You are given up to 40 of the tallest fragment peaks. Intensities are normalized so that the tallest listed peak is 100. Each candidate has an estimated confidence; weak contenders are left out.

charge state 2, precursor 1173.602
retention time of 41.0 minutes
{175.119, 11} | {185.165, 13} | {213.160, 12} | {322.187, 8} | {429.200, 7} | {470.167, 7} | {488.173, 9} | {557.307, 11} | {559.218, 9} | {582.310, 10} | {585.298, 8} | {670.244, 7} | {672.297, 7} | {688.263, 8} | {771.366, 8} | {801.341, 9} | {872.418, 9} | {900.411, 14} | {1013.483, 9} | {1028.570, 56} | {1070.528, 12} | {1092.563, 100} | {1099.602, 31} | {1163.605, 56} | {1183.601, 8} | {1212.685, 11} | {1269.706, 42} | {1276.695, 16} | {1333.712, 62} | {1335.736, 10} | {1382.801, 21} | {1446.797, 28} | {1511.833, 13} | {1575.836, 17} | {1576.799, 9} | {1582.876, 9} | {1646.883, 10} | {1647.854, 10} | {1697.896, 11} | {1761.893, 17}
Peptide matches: {"IVEGWDAELGLAPWQVM[Oxidation]IFR": 0.99}
PTMs: oxidation on M17 | Chemical formula: C110H164N26O29S | Theoretical neutral mass: 2345.1878 Da | Intensity explained: 88% | Backbone bonds with an ion: 12 of 19 | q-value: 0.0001 | Residues whose order the peaks leave open: I1-V2, E3-W5, P13-V16, M17-I18
What each peak is: y1 at 175.119, a2 at 185.165, b2 at 213.160, y2 at 322.187, internal-DAEL at 429.200, a5 at 557.307, y4 at 582.310, b5 at 585.298, b7 at 771.366, a8 at 872.418, b8 at 900.411, b9 at 1013.483, y8-64 at 1028.570, b10 at 1070.528, y8 at 1092.563, y9-64 at 1099.602, y9 at 1163.605, b11 at 1183.601, y10-64 at 1212.685, y11-64 at 1269.706, y10 at 1276.695, y11 at 1333.712, y12-64 at 1382.801, y12 at 1446.797, y13-64 at 1511.833, y13 at 1575.836, y14-64 at 1582.876, y14 at 1646.883, y15-64 at 1697.896, y15 at 1761.893

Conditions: The enzyme used for digestion was trypsin. Note that the data were acquired on Orbitrap Exploris 240 with HCD fragmentation.